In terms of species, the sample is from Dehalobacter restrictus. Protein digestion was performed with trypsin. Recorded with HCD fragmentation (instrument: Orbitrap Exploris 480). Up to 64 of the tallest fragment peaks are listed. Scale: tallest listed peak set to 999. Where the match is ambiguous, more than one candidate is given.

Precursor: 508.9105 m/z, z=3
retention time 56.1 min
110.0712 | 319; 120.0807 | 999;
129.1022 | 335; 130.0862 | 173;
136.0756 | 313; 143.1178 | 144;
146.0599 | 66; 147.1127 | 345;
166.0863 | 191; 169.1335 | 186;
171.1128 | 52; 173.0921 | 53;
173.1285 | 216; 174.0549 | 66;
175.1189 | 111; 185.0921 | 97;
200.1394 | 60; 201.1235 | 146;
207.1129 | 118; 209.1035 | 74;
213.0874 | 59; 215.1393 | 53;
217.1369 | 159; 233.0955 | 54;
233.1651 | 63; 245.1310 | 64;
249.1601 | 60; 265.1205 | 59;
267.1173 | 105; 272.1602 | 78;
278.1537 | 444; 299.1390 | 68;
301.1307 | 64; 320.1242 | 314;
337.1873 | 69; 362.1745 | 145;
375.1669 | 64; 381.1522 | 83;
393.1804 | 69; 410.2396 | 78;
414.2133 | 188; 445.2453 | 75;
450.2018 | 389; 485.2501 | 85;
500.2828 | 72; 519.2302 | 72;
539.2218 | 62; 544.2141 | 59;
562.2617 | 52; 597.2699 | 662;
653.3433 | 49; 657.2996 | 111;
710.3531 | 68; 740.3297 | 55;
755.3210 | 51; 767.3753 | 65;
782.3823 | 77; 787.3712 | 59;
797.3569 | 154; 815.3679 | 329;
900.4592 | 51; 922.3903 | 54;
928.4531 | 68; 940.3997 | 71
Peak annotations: 147.1127 = y1 +K; 278.1537 = y2 +M; 393.1804 = y3 +D; 450.2018 = y4 +G; 597.2699 = y5 +F; 299.1390 = y5(2+); 710.3531 = y6 +L; 767.3753 = y7 +G; 414.2133 = b3 +LYH; 485.2501 = b4 +A; 657.2996 = b6 +GD; 815.3679 = b8 +TG; 928.4531 = b9 +L; 129.1022 = y1-H2O; 130.0862 = y1-NH3; 375.1669 = y3-H2O; 740.3297 = b7-H2O; 797.3569 = b8-H2O; 249.1601 = a2; 787.3712 = a8; 900.4592 = a9; 143.1178 = GL-CO internal; 171.1128 = GL internal; 209.1035 = HA internal; 272.1602 = TGL internal; 301.1307 = YH internal; 320.1242 = FGD internal; 381.1522 = HAGD internal; 110.0712 = imm(H); 120.0807 = imm(F); 136.0756 = imm(Y)
First choice: LYHAGDTGLFGDMK
Probability: 0.99
Modifications: none; Calculated monoisotopic mass: 1523.7079 Da; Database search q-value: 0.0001; Protein's organism: Dehalobacter restrictus